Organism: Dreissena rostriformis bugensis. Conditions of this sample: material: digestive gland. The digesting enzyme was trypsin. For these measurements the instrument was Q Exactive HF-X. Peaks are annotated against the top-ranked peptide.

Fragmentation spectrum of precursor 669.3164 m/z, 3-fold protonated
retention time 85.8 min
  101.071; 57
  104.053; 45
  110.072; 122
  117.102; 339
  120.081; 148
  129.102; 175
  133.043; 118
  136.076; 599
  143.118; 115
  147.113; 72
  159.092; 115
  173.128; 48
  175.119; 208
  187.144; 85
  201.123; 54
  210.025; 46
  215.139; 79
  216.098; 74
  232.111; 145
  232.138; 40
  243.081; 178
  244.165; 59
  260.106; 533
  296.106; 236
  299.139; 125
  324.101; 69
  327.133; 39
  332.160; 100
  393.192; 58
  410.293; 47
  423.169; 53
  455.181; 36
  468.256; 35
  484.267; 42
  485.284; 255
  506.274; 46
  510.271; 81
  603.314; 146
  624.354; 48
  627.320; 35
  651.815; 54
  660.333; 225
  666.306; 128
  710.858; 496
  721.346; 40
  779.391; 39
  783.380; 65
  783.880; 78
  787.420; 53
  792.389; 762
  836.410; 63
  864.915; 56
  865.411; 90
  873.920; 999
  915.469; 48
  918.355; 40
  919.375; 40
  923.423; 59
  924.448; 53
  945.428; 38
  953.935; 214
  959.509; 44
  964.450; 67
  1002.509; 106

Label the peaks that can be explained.
175.119 is y1 +R | 232.138 is y2 +G | 485.284 is y5 +PGV | 510.271 is y9++ | 603.314 is y10++ +W | 660.333 is y11++ +N | 710.858 is y12++ +T | 792.389 is y13++ +Y | 873.920 is y14++ +Y | 953.935 is y15++ +C(+57.02) | 260.106 is b2 +VC(+57.02) | 423.169 is b3 +Y | 468.256 is y5-NH3 | 624.354 is y6-NH3 | 787.420 is y7-NH3 | 1002.509 is y9-NH3 | 651.815 is y11-NH3++ | 783.380 is y13-H2O++ | 783.880 is y13-NH3++ | 864.915 is y14-H2O++ | 865.411 is y14-NH3++ | 945.428 is y15-NH3++ | 232.111 is a2 | 216.098 is internal TN | 296.106 is internal C(+57.02)Y-CO | 299.139 is internal YY-CO | 324.101 is internal C(+57.02)Y | 327.133 is internal YY | 101.071 is immonium Q | 133.043 is immonium C(cam) | 136.076 is immonium Y | 159.092 is immonium W

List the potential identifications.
{"VC(+57.02)YYTNWSQYRPGVGR": "99%"}

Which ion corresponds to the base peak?
The peak at m/z 873.920 is the ion y14++, which here means the last 14 residues (YYTNWSQYRPGVGR), charge 2+.

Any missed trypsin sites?
It has none.

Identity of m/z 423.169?
m/z 423.169 corresponds to b3, i.e. the first 3 residues (VCY), charge 1+.

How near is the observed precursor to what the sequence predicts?
Calculation gives m/z 669.3161, hence an error of +0.5 ppm.